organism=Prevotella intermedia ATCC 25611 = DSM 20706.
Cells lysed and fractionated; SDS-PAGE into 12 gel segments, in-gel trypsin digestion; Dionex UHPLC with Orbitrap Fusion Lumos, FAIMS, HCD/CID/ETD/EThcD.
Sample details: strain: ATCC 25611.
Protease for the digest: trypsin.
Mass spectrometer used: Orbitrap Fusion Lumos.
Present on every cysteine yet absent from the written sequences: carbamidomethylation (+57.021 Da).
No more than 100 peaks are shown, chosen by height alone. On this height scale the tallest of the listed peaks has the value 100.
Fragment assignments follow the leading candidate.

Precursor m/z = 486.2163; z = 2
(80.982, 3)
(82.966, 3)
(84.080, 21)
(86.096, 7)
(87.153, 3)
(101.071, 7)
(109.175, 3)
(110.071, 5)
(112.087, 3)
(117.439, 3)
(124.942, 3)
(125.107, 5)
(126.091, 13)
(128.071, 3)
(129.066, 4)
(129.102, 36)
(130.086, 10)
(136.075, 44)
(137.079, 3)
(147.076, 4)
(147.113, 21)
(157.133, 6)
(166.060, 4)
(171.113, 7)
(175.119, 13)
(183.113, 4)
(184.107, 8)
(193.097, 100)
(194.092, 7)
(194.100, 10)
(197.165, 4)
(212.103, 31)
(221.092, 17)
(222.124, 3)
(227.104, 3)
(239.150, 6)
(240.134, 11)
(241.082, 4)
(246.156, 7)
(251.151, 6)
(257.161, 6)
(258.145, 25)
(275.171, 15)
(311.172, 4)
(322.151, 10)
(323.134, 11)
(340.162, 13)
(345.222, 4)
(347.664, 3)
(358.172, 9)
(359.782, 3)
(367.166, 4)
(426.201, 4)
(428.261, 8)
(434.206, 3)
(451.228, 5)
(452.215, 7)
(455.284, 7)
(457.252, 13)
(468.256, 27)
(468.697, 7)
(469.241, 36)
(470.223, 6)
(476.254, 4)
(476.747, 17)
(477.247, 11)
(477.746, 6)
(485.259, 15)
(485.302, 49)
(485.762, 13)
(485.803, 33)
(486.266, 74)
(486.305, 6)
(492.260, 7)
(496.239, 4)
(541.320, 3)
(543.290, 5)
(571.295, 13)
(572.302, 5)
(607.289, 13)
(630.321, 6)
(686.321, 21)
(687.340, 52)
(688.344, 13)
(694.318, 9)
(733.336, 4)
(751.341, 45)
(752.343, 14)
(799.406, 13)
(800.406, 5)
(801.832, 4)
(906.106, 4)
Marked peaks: immonium R-NH3 = 112.087 | immonium Y = 136.075 | immonium Y isotope = 137.079 | y1 = 175.119 | a2 = 193.097 | a2 isotope = 194.100 | b2 = 221.092 | y2 = 246.156 | y3 = 345.222 | y6 2+ = 347.664 | y7-H2O 2+ = 367.166 | y4-CH4SO = 428.261 | y4 = 492.260 | y5-CH4SO = 543.290 | y5 = 607.289 | y6-CH4SO = 630.321 | y7-CH4SO = 687.340 | y7-CH4SO isotope = 688.344 | y6 = 694.318 | y7-H2O = 733.336 | y7 = 751.341 | y7 isotope = 752.343
Best candidate: GYGSDM[Oxidation]VAR 0.99
PTMs: oxidation on M6
Molecular formula: C39H62N12O15S
Calculated mass: 970.4178 Da
Mass error: +0.2 ppm
Explained intensity: 33%
Backbone bonds with an ion: 7 of 8
Precursor neutral mass: 970.418 Da